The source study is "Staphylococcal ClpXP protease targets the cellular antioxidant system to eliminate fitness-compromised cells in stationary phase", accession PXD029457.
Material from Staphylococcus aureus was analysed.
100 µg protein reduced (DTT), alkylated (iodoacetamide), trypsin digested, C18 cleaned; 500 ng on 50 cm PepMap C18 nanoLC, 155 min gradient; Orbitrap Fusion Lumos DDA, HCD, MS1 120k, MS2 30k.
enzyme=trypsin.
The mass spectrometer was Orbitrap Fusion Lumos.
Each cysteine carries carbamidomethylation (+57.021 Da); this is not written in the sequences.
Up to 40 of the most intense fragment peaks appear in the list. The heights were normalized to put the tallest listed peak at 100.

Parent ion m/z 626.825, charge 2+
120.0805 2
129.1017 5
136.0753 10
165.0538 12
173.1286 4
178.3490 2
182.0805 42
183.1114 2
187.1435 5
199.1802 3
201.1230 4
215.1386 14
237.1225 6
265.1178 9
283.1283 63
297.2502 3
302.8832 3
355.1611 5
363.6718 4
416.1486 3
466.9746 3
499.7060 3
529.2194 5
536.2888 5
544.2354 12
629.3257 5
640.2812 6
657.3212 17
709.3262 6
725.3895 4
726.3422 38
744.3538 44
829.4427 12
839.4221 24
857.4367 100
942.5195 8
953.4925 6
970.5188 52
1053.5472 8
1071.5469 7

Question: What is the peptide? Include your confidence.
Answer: KEGNDISIITY, 0.99

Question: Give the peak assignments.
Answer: b(8) at 857.4367, y(2) at 283.1283, b(9) at 970.5188, b(7) at 744.3538, y(1) at 182.0805, b(7)-H2O at 726.3422, b(8)-H2O at 839.4221, b(6) at 657.3212, int. IT at 215.1386, a(8) at 829.4427, b(5) at 544.2354, Y immonium at 136.0753, y(2)-H2O at 265.1178, b(10)-H2O at 1053.5472, a(9) at 942.5195, b(9)-NH3 at 953.4925, a(6) at 629.3257, b(10) 2+ at 536.2888, int. IT-CO at 187.1435, b(7)-H2O 2+ at 363.6718, int. IS-CO at 173.1286, int. IS at 201.1230, int. IS-H2O at 183.1114

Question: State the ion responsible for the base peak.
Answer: m/z 857.4367 is labelled b(8), which refers to the first 8 residues (KEGNDISI), charge 1+.

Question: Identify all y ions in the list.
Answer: y1 and y2.

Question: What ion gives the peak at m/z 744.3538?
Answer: m/z 744.3538 corresponds to b(7), i.e. the first 7 residues (KEGNDIS), charge 1+.